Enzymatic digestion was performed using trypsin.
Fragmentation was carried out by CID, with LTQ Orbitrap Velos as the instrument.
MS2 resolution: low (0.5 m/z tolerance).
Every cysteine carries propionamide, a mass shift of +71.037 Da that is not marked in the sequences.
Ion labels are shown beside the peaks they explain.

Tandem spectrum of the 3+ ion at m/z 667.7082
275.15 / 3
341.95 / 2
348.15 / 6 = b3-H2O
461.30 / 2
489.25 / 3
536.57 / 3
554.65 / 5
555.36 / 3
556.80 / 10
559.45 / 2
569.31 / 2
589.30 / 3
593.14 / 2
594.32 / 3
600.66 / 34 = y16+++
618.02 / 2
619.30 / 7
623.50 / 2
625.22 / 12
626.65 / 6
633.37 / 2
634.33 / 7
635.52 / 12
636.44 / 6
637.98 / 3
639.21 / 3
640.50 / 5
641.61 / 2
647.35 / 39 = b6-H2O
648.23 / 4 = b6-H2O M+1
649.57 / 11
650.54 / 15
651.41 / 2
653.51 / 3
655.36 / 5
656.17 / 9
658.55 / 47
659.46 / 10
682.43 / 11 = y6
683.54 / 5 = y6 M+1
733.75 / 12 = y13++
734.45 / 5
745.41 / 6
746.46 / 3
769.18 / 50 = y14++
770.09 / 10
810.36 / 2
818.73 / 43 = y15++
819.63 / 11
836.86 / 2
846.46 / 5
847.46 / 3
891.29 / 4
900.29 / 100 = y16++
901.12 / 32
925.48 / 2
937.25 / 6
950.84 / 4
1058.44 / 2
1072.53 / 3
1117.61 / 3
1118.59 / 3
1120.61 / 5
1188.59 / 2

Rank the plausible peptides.
* TTYVAEVELGKKPGQRPK (0.99)

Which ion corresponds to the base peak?
At m/z 900.29: y16++, corresponding to the last 16 residues (YVAEVELGKKPGQRPK), charge 2+.

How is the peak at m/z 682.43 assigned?
Peak m/z 682.43 -> y6: the last 6 residues (PGQRPK), charge 1+.